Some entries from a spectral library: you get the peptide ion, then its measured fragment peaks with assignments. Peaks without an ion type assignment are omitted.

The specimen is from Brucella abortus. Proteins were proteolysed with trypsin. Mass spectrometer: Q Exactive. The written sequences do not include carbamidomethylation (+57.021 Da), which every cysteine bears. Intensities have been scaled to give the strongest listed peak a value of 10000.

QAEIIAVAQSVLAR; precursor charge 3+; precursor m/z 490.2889
143.119;570 <int(AV-CO)>
171.113;781 <int(AV)>
175.119;2971 <y1>
183.077;818 <b2-NH3>
185.129;572 <int(IA)>
200.104;2869 <b2>
229.130;726 <y2-NH3>
246.156;1884 <y2>
287.137;470 <int(AQS)>
312.116;1157 <b3-NH3>
314.170;792 <int(AEI)>
328.198;1425 <y6-H2O(2+)>
329.147;1786 <b3>
359.240;3601 <y3>
424.220;1460 <b4-H2O>
425.208;891 <b4-NH3>
442.231;1648 <b4>
458.307;2964 <y4>
527.325;595 <y5-H2O>
537.304;756 <b5-H2O>
545.342;10000 <y5>
555.312;728 <b5>
608.340;1670 <b6-H2O>
626.356;2715 <b6>
655.389;512 <y6-H2O>
656.375;3176 <y6-NH3>
673.400;5142 <y6>
725.422;642 <b7>
727.414;797 <y7-NH3>
744.438;5850 <y7>
Assignment confidence: 99%

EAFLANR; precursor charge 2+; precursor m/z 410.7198
120.081;8657 <imm. F>
173.093;2664 <a2>
175.120;4075 <y1>
183.077;1123 <b2-H2O>
272.136;1320 <y2-NH3>
289.162;1648 <y2>
343.173;1059 <y3-NH3>
360.199;10000 <y3>
473.284;6699 <y4>
620.352;3523 <y5>
Assignment confidence: 99%

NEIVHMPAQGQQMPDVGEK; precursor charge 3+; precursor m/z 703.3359
147.112;910 <y1>
186.088;1476 <int(QG)>
216.096;1987 <a2>
226.082;960 <b2-H2O>
244.093;3598 <b2>
314.146;625 <int(QGQ)>
333.175;2718 <y3>
350.218;1613 <int(IVH)>
357.175;2066 <b3>
369.175;627 <int(PDVG)>
432.247;3801 <y4>
593.298;2090 <b5>
644.326;10000 <y6>
724.341;3859 <b6>
775.367;3701 <y7>
886.388;2077 <y8-NH3>
892.418;2645 <b8>
903.411;1628 <y8>
1020.473;680 <b9>
1088.485;1413 <y10>
1198.567;670 <y11-H2O>
Assignment confidence: 99%